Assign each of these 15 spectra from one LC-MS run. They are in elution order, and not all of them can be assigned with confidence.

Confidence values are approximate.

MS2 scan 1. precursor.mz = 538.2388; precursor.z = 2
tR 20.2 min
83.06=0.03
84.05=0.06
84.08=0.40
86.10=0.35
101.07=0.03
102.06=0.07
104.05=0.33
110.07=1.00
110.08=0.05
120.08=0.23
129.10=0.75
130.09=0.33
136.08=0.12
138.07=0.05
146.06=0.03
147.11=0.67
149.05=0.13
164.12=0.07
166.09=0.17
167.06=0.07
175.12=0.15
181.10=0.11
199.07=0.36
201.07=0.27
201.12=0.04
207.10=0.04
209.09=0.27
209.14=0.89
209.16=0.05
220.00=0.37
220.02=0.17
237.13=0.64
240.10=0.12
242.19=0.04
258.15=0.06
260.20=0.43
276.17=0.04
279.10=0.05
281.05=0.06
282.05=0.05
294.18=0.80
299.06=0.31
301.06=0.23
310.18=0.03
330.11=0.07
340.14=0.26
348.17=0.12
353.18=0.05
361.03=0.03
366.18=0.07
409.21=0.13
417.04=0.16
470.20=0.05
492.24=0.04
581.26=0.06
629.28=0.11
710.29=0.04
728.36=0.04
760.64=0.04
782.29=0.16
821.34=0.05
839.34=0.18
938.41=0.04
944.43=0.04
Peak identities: [(147.11, "y1+ +K"), (294.18, "y2+ +F"), (409.21, "y3+ +D"), (581.26, "y5+ +GN[+0.9840]"), (710.29, "y6+ +E"), (839.34, "y7+ +E"), (938.41, "y8+ +V"), (237.13, "b2+ +HV"), (366.18, "b3+ +E"), (782.29, "b7+"), (129.10, "y1-H2O+"), (130.09, "y1-NH3+"), (276.17, "y2-H2O+"), (821.34, "y7-H2O+"), (348.17, "b3-H2O+"), (209.14, "a2+"), (84.05, "E-H2O immonium"), (84.08, "K-NH3 immonium"), (102.06, "E immonium"), (110.07, "H immonium"), (120.08, "F immonium")]
Top candidate: HVEEGN[+0.9840]DFK
Estimated probability: 98%
Theoretical neutral mass: 1074.4618 Da | Source protein: Protein Obscurin (Obsc, A8DYP0) | Position in protein: 1649-1657 | Measured neutral mass: 1074.463 Da

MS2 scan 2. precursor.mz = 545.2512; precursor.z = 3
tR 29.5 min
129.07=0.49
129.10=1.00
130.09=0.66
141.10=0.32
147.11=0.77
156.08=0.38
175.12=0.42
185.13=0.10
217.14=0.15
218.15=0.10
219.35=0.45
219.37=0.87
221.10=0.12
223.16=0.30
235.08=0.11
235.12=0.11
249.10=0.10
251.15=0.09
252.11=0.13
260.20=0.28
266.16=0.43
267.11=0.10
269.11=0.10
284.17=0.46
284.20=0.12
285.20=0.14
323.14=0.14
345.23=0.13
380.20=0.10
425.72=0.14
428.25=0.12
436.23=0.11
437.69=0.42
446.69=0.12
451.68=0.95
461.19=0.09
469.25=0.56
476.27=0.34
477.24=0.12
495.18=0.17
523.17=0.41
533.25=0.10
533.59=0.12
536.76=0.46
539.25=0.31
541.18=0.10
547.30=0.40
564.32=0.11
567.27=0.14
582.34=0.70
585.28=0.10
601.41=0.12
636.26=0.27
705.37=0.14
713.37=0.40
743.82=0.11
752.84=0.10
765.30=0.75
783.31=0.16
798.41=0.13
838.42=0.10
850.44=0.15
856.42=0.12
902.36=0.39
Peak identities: [(147.11, "y1+ +K"), (284.17, "y2+ +H"), (469.25, "y4+ +GQ"), (582.34, "y5+ +I"), (713.37, "y6+ +M"), (850.44, "y7+ +H"), (425.72, "y7++"), (541.18, "b4+"), (783.31, "b6+ +IE"), (743.82, "b12++"), (129.10, "y1-H2O+"), (130.09, "y1-NH3+"), (266.16, "y2-H2O+"), (523.17, "b4-H2O+"), (636.26, "b5-H2O+"), (765.30, "b6-H2O+"), (902.36, "b7-H2O+"), (451.68, "b7-H2O++"), (539.25, "precursor-NH3+++"), (223.16, "internal HI-CO"), (249.10, "internal EH-H2O"), (251.15, "internal HI"), (252.11, "internal NH"), (267.11, "internal EH"), (269.11, "internal HM"), (323.14, "internal GQH"), (380.20, "internal HIE"), (436.23, "internal IGQH")]
Top candidate: EC[+57.0215]NHIEHMIGQHK picked at isotope +1
Estimated probability: 99%
Theoretical neutral mass: 1631.7297 Da | Source protein: Cytochrome b5-related protein (Cyt-b5-r, P19967) | Position in protein: 408-420 | Measured neutral mass: 1632.732 Da (M+1 peak)

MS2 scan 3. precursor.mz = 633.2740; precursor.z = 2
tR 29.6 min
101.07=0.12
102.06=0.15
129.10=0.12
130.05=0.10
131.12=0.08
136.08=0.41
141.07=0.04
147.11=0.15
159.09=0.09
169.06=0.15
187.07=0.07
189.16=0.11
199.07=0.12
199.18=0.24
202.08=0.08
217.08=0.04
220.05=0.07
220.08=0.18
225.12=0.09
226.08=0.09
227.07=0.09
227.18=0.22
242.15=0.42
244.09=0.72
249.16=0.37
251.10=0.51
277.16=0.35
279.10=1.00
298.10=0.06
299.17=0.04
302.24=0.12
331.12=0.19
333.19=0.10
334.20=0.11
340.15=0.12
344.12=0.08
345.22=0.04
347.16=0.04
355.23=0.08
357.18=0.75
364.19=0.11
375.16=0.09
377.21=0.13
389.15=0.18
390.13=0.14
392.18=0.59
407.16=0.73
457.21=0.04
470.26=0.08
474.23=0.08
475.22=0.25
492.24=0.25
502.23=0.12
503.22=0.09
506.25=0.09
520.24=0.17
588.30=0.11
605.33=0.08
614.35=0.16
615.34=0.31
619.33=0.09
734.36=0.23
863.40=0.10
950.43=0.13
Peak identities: [(147.11, "y1+ +K"), (377.21, "y3+ +TE"), (506.25, "y4+ +E"), (619.33, "y5+ +L"), (734.36, "y6+ +D"), (863.40, "y7+ +E"), (950.43, "y8+ +S"), (187.07, "b2+ +EG"), (129.10, "y1-H2O+"), (169.06, "b2-H2O+"), (298.10, "b3-H2O+"), (102.06, "a1+")]
Top candidate: EGESEDLETEK
Estimated probability: 90%
Theoretical neutral mass: 1264.5307 Da | Source protein: Bent, isoform F (bt, D1YSG0) | Position in protein: 3673-3683 | Measured neutral mass: 1264.533 Da

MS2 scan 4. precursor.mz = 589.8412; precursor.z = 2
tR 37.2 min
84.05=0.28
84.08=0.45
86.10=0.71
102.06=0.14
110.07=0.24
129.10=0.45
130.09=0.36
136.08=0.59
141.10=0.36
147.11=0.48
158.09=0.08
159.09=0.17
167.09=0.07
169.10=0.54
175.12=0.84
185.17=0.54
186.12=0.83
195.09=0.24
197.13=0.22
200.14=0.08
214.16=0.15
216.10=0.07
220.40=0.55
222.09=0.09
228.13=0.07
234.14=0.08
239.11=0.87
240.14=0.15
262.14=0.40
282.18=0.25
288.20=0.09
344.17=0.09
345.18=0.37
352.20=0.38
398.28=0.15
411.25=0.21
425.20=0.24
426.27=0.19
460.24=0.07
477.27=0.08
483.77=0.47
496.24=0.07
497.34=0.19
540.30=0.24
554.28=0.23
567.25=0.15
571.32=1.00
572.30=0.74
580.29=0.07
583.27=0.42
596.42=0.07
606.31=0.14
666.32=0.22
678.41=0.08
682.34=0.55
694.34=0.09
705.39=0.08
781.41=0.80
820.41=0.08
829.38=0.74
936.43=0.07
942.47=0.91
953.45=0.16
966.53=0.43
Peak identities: [(147.11, "y1+ +K"), (262.14, "y2+ +D"), (425.20, "y3+ +Y"), (496.24, "y4+ +A"), (583.27, "y5+ +S"), (682.34, "y6+ +V"), (781.41, "y7+ +V"), (966.53, "y8+ +K[+57.0215]"), (483.77, "y8++"), (540.30, "y9++ +L"), (398.28, "b3+ +VLK[+57.0215]"), (497.34, "b4+ +V"), (596.42, "b5+ +V"), (129.10, "y1-H2O+"), (130.09, "y1-NH3+"), (185.17, "a2+"), (84.08, "K-NH3 immonium"), (86.10, "L/I immonium"), (136.08, "Y immonium")]
Top candidate: VLK[+57.0215]VVSAYDK
Estimated probability: 90%
Theoretical neutral mass: 1177.6707 Da | Source protein: Acyl carrier protein (A0A1B2AKC6) | Position in protein: 70-79 | Measured neutral mass: 1177.668 Da

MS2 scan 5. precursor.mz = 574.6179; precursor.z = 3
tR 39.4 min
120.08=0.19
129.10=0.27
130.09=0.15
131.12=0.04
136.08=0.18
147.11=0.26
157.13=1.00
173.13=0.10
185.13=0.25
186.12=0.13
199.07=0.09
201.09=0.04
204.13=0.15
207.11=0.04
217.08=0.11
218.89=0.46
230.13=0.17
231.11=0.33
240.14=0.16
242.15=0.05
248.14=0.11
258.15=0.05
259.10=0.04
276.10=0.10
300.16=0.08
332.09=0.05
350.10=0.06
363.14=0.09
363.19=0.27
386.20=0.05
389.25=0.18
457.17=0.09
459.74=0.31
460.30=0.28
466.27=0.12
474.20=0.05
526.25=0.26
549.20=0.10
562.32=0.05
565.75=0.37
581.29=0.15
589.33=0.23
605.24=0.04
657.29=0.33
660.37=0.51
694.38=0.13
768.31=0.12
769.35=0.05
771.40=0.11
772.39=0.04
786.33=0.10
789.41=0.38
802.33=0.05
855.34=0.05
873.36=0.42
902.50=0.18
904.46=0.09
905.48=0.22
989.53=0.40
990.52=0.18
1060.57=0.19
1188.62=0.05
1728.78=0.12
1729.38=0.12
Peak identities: [(147.11, "y1+ +K"), (204.13, "y2+ +G"), (389.25, "y3+ +K[+57.0215]"), (589.33, "y5+ +EA"), (660.37, "y6+ +A"), (789.41, "y7+ +E"), (902.50, "y8+ +L"), (989.53, "y9+ +S"), (1060.57, "y10+ +A"), (1188.62, "y11+ +Q"), (769.35, "y14++ +DSM[+15.9949]"), (185.13, "b2+ +AL"), (300.16, "b3+ +D"), (129.10, "y1-H2O+"), (130.09, "y1-NH3+"), (186.12, "y2-H2O+"), (771.40, "y7-H2O+"), (386.20, "y7-H2O++"), (802.33, "b8-H2O+"), (157.13, "a2+"), (201.09, "internal EA"), (276.10, "internal M[+15.9949]Q"), (332.09, "internal DSM[+15.9949]-H2O"), (350.10, "internal DSM[+15.9949]"), (363.14, "internal SM[+15.9949]Q")]
Top candidate: ALDSM[+15.9949]QASLEAEAK[+57.0215]GK
Estimated probability: 90%
Theoretical neutral mass: 1720.8302 Da | Measured neutral mass: 1720.832 Da

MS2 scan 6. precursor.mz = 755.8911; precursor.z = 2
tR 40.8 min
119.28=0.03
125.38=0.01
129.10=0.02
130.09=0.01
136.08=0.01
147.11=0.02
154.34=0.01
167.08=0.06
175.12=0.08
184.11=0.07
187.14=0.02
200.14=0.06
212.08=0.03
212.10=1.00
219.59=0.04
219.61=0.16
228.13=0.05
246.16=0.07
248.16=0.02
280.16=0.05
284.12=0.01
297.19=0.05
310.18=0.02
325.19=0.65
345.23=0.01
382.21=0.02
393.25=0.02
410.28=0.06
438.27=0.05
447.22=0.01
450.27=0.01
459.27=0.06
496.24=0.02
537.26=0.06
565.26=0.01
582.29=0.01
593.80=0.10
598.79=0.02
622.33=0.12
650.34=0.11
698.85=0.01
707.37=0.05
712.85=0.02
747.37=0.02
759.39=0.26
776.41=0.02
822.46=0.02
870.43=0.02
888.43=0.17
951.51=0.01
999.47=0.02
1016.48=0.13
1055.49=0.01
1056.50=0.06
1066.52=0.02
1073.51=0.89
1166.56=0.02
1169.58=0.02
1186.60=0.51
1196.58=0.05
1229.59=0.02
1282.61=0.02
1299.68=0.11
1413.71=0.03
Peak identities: [(175.12, "y1+ +R"), (246.16, "y2+ +A"), (345.23, "y3+ +V"), (459.27, "y4+ +N"), (622.33, "y5+ +Y"), (759.39, "y6+ +H"), (888.43, "y7+ +E"), (1016.48, "y8+ +Q"), (1073.51, "y9+ +G"), (537.26, "y9++"), (1186.60, "y10+ +I"), (593.80, "y10++"), (1299.68, "y11+ +I"), (650.34, "y11++"), (1413.71, "y12+ +N"), (707.37, "y12++"), (212.10, "b2+ +PN"), (325.19, "b3+ +I"), (438.27, "b4+ +I"), (1166.56, "b10+"), (999.47, "y8-NH3+"), (1055.49, "y9-H2O+"), (1056.50, "y9-NH3+"), (1169.58, "y10-NH3+"), (698.85, "y12-NH3++"), (184.11, "a2+"), (297.19, "a3+"), (410.28, "a4+"), (747.37, "precursor-NH3++"), (200.14, "internal NI-CO"), (228.13, "internal NI"), (136.08, "Y immonium")]
Top candidate: PNIIGQEHYNVAR
Estimated probability: 99%
Theoretical neutral mass: 1509.7688 Da | Measured neutral mass: 1509.768 Da

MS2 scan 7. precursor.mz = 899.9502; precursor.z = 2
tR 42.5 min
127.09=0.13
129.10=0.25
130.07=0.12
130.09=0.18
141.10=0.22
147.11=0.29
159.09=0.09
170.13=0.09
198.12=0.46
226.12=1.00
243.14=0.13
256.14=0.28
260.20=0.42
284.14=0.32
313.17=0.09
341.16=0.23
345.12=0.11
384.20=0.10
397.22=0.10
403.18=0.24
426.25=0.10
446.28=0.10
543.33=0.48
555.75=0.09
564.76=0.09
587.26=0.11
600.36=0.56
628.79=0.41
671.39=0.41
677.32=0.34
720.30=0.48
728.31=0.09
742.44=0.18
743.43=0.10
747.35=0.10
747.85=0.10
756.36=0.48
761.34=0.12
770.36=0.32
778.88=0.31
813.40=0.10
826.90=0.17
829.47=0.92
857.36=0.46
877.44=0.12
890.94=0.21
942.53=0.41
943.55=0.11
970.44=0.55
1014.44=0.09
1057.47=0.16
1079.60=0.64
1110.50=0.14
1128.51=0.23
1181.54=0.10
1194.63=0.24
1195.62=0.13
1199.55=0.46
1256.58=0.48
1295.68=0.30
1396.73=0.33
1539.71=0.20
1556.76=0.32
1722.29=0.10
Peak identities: [(147.11, "y1+ +K"), (260.20, "y2+ +L"), (446.28, "y3+ +W"), (543.33, "y4+ +P"), (600.36, "y5+ +G"), (671.39, "y6+ +A"), (742.44, "y7+ +A"), (829.47, "y8+ +S"), (1079.60, "y10+ +HI"), (1194.63, "y11+ +D"), (1295.68, "y12+ +T"), (1396.73, "y13+ +T"), (1556.76, "y14+ +C[+57.0215]"), (778.88, "y14++"), (243.14, "b2+ +GK[+57.0215]"), (403.18, "b3+ +C[+57.0215]"), (720.30, "b6+ +TTD"), (857.36, "b7+ +H"), (970.44, "b8+ +I"), (1057.47, "b9+ +S"), (1128.51, "b10+ +A"), (564.76, "b10++"), (1199.55, "b11+ +A"), (1256.58, "b12+ +G"), (628.79, "b12++"), (677.32, "b13++ +P"), (1539.71, "b14+ +W"), (770.36, "b14++"), (826.90, "b15++ +L"), (129.10, "y1-H2O+"), (130.09, "y1-NH3+"), (226.12, "b2-NH3+"), (587.26, "b5-H2O+"), (1110.50, "b10-H2O+"), (555.75, "b10-H2O++"), (1181.54, "b11-H2O+"), (761.34, "b14-H2O++"), (890.94, "precursor-H2O++"), (256.14, "internal PW-CO"), (284.14, "internal PW"), (341.16, "internal GPW"), (397.22, "internal PWL"), (159.09, "W immonium")]
Top candidate: GK[+57.0215]C[+57.0215]TTDHISAAGPWLK
Estimated probability: 50%
Alternatives: [+57.0215]-GKC[+57.0215]TTDHISAAGPWLK (prob. 25%)
Measured neutral mass: 1797.886 Da

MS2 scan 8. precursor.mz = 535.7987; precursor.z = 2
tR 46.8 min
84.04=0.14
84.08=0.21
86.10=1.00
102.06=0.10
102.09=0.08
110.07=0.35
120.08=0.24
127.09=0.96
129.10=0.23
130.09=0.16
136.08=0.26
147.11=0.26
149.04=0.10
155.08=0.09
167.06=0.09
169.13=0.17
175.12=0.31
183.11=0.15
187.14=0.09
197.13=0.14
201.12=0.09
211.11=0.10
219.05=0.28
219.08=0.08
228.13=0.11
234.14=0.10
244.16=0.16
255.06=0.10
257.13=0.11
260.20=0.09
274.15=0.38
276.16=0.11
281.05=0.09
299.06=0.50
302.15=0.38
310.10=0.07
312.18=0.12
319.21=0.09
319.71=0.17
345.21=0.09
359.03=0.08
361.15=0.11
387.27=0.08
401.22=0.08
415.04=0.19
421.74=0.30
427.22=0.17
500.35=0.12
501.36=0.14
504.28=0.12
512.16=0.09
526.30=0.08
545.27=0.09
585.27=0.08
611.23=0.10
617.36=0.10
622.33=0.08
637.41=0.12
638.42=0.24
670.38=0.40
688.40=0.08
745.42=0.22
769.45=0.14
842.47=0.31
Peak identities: [(147.11, "y1+ +K"), (244.16, "y2+ +P"), (345.21, "y3+ +T"), (670.38, "y6+ +PVE"), (769.45, "y7+ +V"), (155.08, "b1+ +[+57.0215]-P"), (302.15, "b2+ +F"), (401.22, "b3+ +V"), (129.10, "y1-H2O+"), (130.09, "y1-NH3+"), (127.09, "a1+"), (274.15, "a2+"), (427.22, "internal PVET"), (84.04, "E-H2O immonium"), (84.08, "K-NH3 immonium"), (102.06, "E immonium"), (120.08, "F immonium")]
Top candidate: [+57.0215]-PFVPVETPK
Estimated probability: 85%
Theoretical neutral mass: 1069.5808 Da | Source protein: Muscle LIM protein 1 (Mlp60A, P53777) | Position in protein: 2-10 | Measured neutral mass: 1069.583 Da

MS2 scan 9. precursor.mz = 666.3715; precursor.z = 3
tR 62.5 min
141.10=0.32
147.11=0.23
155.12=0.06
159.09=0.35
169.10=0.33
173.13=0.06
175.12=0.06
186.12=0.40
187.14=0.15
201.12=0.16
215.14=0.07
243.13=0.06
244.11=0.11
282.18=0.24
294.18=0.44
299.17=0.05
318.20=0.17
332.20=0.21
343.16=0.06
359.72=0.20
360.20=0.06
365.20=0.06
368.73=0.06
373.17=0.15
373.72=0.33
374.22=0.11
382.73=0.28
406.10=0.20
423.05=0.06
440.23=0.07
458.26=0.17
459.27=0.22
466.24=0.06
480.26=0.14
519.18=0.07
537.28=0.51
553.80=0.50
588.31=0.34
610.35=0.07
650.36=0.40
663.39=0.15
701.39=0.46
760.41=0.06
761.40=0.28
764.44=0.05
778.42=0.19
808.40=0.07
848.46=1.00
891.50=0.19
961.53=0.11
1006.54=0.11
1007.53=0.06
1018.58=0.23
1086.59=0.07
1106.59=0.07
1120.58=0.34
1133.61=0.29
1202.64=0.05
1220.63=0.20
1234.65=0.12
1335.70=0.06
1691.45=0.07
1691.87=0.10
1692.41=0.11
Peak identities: [(147.11, "y1+ +K"), (294.18, "y2+ +F"), (480.26, "y3+ +W"), (537.28, "y4+ +G"), (650.36, "y5+ +I"), (778.42, "y6+ +Q"), (891.50, "y7+ +L"), (1006.54, "y8+ +D"), (1120.58, "y9+ +N"), (663.39, "b5+"), (332.20, "b5++"), (764.44, "b6+ +T"), (382.73, "b6++"), (1106.59, "b9+ +LND"), (553.80, "b9++"), (610.35, "b10++ +L"), (761.40, "y6-NH3+"), (282.18, "b2-NH3+"), (141.10, "b2-H2O++"), (373.72, "b6-H2O++"), (374.22, "b6-NH3++"), (1202.64, "b10-NH3+"), (187.14, "internal TL-CO"), (215.14, "internal TL"), (244.11, "internal GW"), (299.17, "internal QIG"), (343.16, "internal LND"), (365.20, "internal LNH"), (466.24, "internal LNHT"), (159.09, "W immonium")]
Top candidate: IK[+57.0215]LNHTLNDLQIGWFK
Estimated probability: 60%
Alternatives: [+57.0215]-IKLNHTLNDLQIGWFK (prob. 10%)
Measured neutral mass: 1996.093 Da

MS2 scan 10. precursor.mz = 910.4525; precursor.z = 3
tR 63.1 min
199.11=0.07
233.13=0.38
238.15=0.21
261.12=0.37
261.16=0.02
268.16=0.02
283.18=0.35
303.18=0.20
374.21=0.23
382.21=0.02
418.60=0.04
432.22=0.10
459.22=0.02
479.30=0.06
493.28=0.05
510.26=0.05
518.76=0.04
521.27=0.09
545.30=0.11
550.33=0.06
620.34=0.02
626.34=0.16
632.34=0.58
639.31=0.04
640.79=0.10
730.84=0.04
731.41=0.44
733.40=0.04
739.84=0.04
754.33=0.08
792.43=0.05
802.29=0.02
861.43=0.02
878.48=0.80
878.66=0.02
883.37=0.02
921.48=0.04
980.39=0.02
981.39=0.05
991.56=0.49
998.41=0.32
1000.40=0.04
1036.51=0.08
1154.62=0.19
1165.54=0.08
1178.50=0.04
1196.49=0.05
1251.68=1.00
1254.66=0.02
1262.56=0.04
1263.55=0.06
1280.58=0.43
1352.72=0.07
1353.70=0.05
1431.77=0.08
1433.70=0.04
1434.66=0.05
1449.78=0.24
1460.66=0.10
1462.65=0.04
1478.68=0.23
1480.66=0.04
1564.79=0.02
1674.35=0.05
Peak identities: [(303.18, "y2+ +QR"), (432.22, "y3+ +E"), (545.30, "y4+ +L"), (632.34, "y5+ +S"), (731.41, "y6+ +V"), (878.48, "y7+ +F"), (991.56, "y8+ +L"), (1154.62, "y9+ +Y"), (1251.68, "y10+ +P"), (626.34, "y10++"), (1352.72, "y11+ +T"), (1449.78, "y12+ +P"), (1564.79, "y13+ +D"), (283.18, "b2+ +PK[+57.0215]"), (479.30, "b4+ +PV"), (550.33, "b5+ +A"), (792.43, "b7+ +NQ"), (921.48, "b8+ +E"), (1036.51, "b9+ +D"), (518.76, "b9++"), (1165.54, "b10+ +E"), (1280.58, "b11+ +D"), (640.79, "b11++"), (1478.68, "b13+ +PT"), (739.84, "b13++"), (1431.77, "y12-H2O+"), (1262.56, "b11-H2O+"), (1263.55, "b11-NH3+"), (1460.66, "b13-H2O+"), (730.84, "b13-H2O++"), (199.11, "internal PT"), (233.13, "internal PY-CO"), (261.12, "internal PY"), (268.16, "internal PVA"), (374.21, "internal PYL"), (382.21, "internal PVAN"), (459.22, "internal PTPY"), (521.27, "internal PYLF"), (620.34, "internal PYLFV"), (639.31, "internal PVANQE")]
Top candidate: PK[+57.0215]PVANQEDEDPTPYLFVSLEQR
Estimated probability: 70%
Measured neutral mass: 2728.336 Da

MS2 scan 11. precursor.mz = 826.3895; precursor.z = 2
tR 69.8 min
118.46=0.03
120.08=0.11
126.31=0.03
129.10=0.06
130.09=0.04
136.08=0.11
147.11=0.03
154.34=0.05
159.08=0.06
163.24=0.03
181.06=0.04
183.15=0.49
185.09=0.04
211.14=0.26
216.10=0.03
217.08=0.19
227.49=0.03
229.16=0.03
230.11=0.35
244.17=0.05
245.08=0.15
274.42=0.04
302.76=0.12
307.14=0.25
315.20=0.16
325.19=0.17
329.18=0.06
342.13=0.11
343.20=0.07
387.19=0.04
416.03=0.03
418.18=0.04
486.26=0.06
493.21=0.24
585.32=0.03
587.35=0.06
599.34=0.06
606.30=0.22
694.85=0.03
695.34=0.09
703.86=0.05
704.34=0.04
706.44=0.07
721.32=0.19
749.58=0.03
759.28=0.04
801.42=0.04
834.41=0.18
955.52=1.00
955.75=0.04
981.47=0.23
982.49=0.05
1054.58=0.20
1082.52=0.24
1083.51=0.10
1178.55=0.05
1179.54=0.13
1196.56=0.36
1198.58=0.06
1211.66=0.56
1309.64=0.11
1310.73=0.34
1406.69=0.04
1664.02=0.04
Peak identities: [(147.11, "y1+ +K"), (307.14, "y2+ +C[+57.0215]"), (493.21, "y4+ +GE"), (606.30, "y5+ +L"), (721.32, "y6+ +D"), (834.41, "y7+ +L"), (981.47, "y8+ +F"), (1082.52, "y9+ +T"), (1196.56, "y10+ +N"), (1309.64, "y11+ +L"), (1406.69, "y12+ +P"), (703.86, "y12++"), (245.08, "b2+ +DE"), (342.13, "b3+ +P"), (129.10, "y1-H2O+"), (130.09, "y1-NH3+"), (418.18, "y3-H2O+"), (1178.55, "y10-H2O+"), (1179.54, "y10-NH3+"), (694.85, "y12-H2O++"), (695.34, "y12-NH3++"), (1198.58, "b11-NH3+"), (217.08, "a2+"), (325.19, "internal PLN"), (329.18, "internal LNT"), (120.08, "F immonium")]
Top candidate: DEPLNTFLDLGEC[+57.0215]K picked at isotope +1
Estimated probability: 99%
Theoretical neutral mass: 1649.7607 Da | Source protein: Arylalkylamine N-acetyltransferase 1 (speck, Q94521) | Position in protein: 81-94 | Measured neutral mass: 1650.764 Da (M+1 peak)

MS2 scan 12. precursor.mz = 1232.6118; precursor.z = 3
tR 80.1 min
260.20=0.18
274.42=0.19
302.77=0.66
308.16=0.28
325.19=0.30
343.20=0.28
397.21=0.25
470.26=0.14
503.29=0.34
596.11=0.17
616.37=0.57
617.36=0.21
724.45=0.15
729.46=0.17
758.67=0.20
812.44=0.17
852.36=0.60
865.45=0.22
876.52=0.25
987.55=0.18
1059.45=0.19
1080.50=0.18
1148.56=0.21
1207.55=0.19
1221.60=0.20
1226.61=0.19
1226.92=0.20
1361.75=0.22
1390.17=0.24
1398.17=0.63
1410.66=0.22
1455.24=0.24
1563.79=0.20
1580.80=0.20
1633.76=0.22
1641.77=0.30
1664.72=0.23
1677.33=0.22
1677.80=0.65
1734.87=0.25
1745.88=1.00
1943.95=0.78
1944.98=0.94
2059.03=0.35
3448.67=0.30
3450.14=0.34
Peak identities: [(260.20, "y2+ +IK"), (503.29, "y4+ +NE"), (616.37, "y5+ +L"), (729.46, "y6+ +I"), (876.52, "y7+ +F"), (1361.75, "y11+"), (1745.88, "y14+ +PTE[+57.0215]"), (1148.56, "y19++"), (1398.17, "y23++"), (1641.77, "y28++"), (1677.33, "y29++ +A"), (343.20, "b3+ +QTI"), (1410.66, "b25++"), (987.55, "y8-NH3+"), (3448.67, "y30-H2O+"), (325.19, "b3-H2O+"), (397.21, "b4-NH3+"), (1226.61, "precursor-H2O+++"), (1226.92, "precursor-NH3+++"), (470.26, "internal ILNE")]
Top candidate: QTIAGTTDLPC[+57.0215]EITHNPTPTE[+57.0215]DEIQFILNEIK
Estimated probability: 30%
Measured neutral mass: 3694.814 Da

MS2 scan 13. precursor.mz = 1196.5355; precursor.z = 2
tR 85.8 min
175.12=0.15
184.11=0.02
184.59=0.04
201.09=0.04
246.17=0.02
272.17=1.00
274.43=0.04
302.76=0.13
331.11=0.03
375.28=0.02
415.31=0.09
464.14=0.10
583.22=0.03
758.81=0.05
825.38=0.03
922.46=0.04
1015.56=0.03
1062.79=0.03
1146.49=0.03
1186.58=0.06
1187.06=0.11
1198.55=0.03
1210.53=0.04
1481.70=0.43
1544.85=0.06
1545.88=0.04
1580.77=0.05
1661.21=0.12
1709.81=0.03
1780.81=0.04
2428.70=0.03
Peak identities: [(175.12, "y1+ +R"), (272.17, "y2+ +P"), (825.38, "y7+"), (1198.55, "y10+ +LME"), (1481.70, "y13+ +PSV"), (1580.77, "y14+ +V"), (1709.81, "y15+ +E"), (464.14, "b4+"), (331.11, "b3-H2O+"), (201.09, "internal AE")]
Top candidate: C[+57.0215]STDFAEVPSVLMEYFAGDPR picked at isotope +1
Estimated probability: 90%
Theoretical neutral mass: 2390.0559 Da | Source protein: SD07787p (Mipep, Q8T8Q1) | Position in protein: 500-520 | Measured neutral mass: 2391.056 Da (M+1 peak)

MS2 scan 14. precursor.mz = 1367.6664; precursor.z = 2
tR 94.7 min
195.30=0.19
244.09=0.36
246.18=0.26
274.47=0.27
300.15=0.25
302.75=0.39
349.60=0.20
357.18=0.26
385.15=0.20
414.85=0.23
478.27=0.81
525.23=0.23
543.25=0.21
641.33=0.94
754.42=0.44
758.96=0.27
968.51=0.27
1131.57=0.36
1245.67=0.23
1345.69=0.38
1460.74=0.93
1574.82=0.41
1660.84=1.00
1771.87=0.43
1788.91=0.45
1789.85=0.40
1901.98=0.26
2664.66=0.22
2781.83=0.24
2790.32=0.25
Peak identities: [(246.18, "y2+ +VK"), (478.27, "y4+ +TM"), (641.33, "y5+ +Y"), (754.42, "y6+ +L"), (968.51, "y8+ +DV"), (1131.57, "y9+ +Y"), (1345.69, "y11+ +TL"), (1460.74, "y12+ +D"), (1660.84, "y14+ +SL"), (1788.91, "y15+ +Q"), (1901.98, "y16+ +I"), (300.15, "b3+ +GEL"), (357.18, "b4+ +G"), (543.25, "b6+ +AD"), (1771.87, "y15-NH3+"), (525.23, "b6-H2O+"), (244.09, "internal DQ")]
Top candidate: GELGADQC[+57.0215]IQSLDTLYDVLYTMVK picked at isotope +2
Estimated probability: 98%
Theoretical neutral mass: 2731.3085 Da | Source protein: Isoleucine--tRNA ligase, cytoplasmic (IleRS, Q8MSW0) | Position in protein: 760-783 | Measured neutral mass: 2733.318 Da (M+2 peak)

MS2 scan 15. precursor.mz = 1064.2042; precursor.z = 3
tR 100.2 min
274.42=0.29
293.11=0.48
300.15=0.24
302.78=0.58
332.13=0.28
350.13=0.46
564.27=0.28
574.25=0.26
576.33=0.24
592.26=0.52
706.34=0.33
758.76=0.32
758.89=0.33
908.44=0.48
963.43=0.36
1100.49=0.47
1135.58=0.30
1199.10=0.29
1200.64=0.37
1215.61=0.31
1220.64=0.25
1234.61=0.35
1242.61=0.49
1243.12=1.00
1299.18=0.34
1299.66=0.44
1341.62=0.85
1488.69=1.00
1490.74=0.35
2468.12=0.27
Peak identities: [(706.34, "y6+"), (963.43, "y8+ +QE"), (1100.49, "y9+ +H"), (1341.62, "y12+ +GAL"), (1488.69, "y13+ +F"), (908.44, "y16++ +NNV"), (1199.10, "y22++"), (1242.61, "y23++ +S"), (350.13, "b3+ +EGY"), (592.26, "b5+ +EL"), (1299.18, "b24++"), (332.13, "b3-H2O+"), (574.25, "b5-H2O+"), (1243.12, "y23++ isotope")]
Top candidate: EGYELISGALNLLNNVFGALHQENGSC[+57.0215]LR picked at isotope +2
Estimated probability: 90%
Theoretical neutral mass: 3187.5720 Da | Source protein: Protein clueless (clu, A1ZAB5) | Position in protein: 1121-1149 | Measured neutral mass: 3189.591 Da (M+2 peak)

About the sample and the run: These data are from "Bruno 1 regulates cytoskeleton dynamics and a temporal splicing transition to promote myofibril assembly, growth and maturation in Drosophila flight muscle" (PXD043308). The biological material was derived from Drosophila melanogaster. Dissected flight muscle (30 flies per sample) processed with iST kit (trypsin); peptides separated on 25 cm C18 nanoLC column, 100 min gradient; Q Exactive HF, data-dependent top-10 acquisition, label-free. Experimental condition: material: flight muscle. enzyme=trypsin. Setup: Q Exactive HF, HCD.